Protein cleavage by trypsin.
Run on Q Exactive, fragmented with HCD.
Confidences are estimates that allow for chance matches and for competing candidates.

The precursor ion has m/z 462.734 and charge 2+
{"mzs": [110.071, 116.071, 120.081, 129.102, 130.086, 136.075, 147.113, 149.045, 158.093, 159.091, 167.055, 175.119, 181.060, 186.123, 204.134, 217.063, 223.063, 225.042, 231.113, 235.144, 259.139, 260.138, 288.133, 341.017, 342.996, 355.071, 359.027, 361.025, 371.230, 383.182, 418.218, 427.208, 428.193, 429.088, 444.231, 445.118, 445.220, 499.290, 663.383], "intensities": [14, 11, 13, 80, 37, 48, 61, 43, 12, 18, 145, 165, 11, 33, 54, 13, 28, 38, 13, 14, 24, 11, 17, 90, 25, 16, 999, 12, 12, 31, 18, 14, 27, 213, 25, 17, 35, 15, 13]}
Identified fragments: y1+ +K at 147.11 | y5+ at 663.38 | y1-H2O+ at 129.10 | y1-NH3+ at 130.09 | y3-NH3+ at 371.23 | y4-NH3+ at 499.29 | imm(F) at 120.08
Assignment: M[Oxidation]NFQQLK (confidence 0.90)
Modifications: oxidation on M1
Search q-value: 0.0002